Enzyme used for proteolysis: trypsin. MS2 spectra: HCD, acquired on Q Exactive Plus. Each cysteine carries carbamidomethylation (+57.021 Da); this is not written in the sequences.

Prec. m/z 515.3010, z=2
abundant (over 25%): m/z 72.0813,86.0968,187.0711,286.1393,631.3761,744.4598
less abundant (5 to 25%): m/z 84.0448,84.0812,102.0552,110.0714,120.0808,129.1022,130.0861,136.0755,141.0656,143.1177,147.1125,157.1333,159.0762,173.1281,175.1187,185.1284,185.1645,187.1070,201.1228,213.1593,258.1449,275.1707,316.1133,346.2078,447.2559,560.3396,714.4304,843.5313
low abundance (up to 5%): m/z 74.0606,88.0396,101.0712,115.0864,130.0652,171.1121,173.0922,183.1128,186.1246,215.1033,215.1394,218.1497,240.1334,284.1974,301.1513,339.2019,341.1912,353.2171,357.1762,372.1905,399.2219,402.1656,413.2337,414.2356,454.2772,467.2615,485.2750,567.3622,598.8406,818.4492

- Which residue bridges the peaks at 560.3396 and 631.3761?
  Measured gap 71.0365 versus residue mass 71.0371: a match to alanine (A).

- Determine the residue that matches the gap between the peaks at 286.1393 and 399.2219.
  The match is leucine or isoleucine (L/I): gap 113.0826, residue mass 113.0841.

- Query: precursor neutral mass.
  Neutral mass: 1028.587 Da; formula: (m/z − 1.00728) × 2.

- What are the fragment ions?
  y1 at 147.1125; y2 at 218.1497; y3 at 275.1707; y4 at 346.2078; y5 at 447.2559; y6 at 560.3396; y7 at 631.3761; y8 at 744.4598; y9 at 843.5313; b2 at 187.0711; b3 at 286.1393; b4 at 399.2219; y1-H2O at 129.1022; y1-NH3 at 130.0861; y2-NH3 at 201.1228; a2 at 159.0762; a3 at 258.1449; internal IA-CO at 157.1333; internal TA at 173.0922; internal IA at 185.1284; internal VI-CO at 185.1645; internal DV-CO at 187.1070; internal VI at 213.1593; internal DV at 215.1033; internal IT at 215.1394; internal VIA at 284.1974; internal TAGA at 301.1513; imm V at 72.0813; imm T at 74.0606; imm K-NH3 at 84.0812; imm L/I at 86.0968; imm D at 88.0396

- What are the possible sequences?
  ADVIAITAGAK, 99%

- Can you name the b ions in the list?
  b2, b3 and b4.

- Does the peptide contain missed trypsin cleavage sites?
  No site was missed.

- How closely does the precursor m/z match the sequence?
  Since the calculated m/z is 515.3006, the error works out to +0.8 ppm.